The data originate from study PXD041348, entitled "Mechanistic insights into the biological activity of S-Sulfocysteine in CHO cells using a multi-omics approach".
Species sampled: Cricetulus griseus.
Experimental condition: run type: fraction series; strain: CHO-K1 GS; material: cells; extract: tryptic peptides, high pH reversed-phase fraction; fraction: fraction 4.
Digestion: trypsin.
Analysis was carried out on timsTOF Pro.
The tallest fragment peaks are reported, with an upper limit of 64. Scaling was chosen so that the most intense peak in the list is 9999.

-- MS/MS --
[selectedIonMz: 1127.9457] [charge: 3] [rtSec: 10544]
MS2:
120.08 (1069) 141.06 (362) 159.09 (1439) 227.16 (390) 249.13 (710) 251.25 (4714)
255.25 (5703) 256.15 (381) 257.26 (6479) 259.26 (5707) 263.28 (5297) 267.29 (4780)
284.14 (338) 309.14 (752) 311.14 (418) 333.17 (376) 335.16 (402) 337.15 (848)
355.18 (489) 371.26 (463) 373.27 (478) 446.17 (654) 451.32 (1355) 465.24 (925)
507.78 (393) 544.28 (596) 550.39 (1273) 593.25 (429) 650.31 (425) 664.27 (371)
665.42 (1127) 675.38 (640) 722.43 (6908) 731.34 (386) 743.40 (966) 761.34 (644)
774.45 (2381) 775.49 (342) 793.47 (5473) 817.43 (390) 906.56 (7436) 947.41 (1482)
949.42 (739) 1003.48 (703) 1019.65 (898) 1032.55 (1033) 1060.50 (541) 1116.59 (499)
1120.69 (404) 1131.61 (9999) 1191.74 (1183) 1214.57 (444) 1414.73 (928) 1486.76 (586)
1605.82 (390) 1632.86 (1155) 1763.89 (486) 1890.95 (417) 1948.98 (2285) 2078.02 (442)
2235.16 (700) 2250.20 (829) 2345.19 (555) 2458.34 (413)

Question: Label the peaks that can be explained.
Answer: [(120.08, "imm. F"), (159.09, "imm. W"), (355.18, "int(PWA)"), (446.17, "int(MQGE)"), (451.32, "y1"), (465.24, "b1"), (544.28, "b2-H2O"), (550.39, "y2"), (665.42, "y3"), (675.38, "b3"), (722.43, "y4"), (761.34, "int(PWAFMQ)"), (774.45, "b4"), (793.47, "y5"), (906.56, "y6"), (1019.65, "y7"), (1032.55, "b7"), (1120.69, "y8"), (1131.61, "b8"), (1191.74, "y9"), (1414.73, "b10"), (1632.86, "b12"), (1763.89, "b13"), (1948.98, "b15"), (2078.02, "b16"), (2345.19, "b19-H2O")]

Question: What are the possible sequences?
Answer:
#1 (+304.21)-C(+57.02)PLVGSNVPWAFMQGEIATILAGDVK(+304.21) | 0.99

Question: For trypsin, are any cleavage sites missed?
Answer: None were missed.

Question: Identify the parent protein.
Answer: LOW QUALITY PROTEIN: probable E3 ubiquitin-protein ligase IRF2BPL (Irf2bpl, A0A9J7G4F0), residues 752 to 777 (not unique: other genes encoding it, 4).

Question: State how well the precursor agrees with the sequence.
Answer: Compared with the calculated m/z (1127.9447), the error amounts to +0.9 ppm.